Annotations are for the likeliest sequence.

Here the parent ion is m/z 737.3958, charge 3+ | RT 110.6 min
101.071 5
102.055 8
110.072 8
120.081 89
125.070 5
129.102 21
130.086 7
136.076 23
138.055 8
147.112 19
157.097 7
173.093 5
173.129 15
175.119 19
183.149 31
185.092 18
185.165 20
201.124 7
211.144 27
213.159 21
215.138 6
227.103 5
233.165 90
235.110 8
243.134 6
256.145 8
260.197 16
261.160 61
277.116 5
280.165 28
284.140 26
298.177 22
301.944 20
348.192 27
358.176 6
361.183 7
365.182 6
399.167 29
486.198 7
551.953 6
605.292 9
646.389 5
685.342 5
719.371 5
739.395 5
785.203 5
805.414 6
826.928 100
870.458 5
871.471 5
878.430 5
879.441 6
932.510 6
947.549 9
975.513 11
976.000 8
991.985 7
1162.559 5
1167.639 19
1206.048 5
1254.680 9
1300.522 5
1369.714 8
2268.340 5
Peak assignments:
y1 +K	147.11
y2 +I	260.20
y5 +WTV	646.39
y10	1167.64
y11 +S	1254.68
y12 +D	1369.71
y14^2 +PW	826.93
y17^2 +SPL	975.51
b2 +LF	261.16
b3 +S	348.19
b17^2	976.00
y1-18	129.10
y1-17	130.09
a2	233.17
internal SP-28	157.10
internal SL-28	173.13
internal PL-28	183.15
internal SP	185.09
internal VI-28	185.17
internal SL	201.12
internal PL	211.14
internal VI	213.16
internal FS	235.11
internal PW-28	256.15
internal SPL-18	280.17
internal PW	284.14
internal SPL	298.18
internal PWD	399.17
internal PWDS	486.20
immonium H	110.07
immonium F	120.08
Best match: LFSPLPWDSPSLSHWTVIK
Confidence: very high, 99%
Elemental formula: C107H156N24O27; Mass error: +3.8 ppm; Backbone bonds with an ion: 9 of 18; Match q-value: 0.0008

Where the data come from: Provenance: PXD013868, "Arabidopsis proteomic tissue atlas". This one is from Arabidopsis thaliana. Sample details: strain: Columbia-0; genotype: wild type. Digestion was done with trypsin. Acquired on Q Exactive HF with HCD.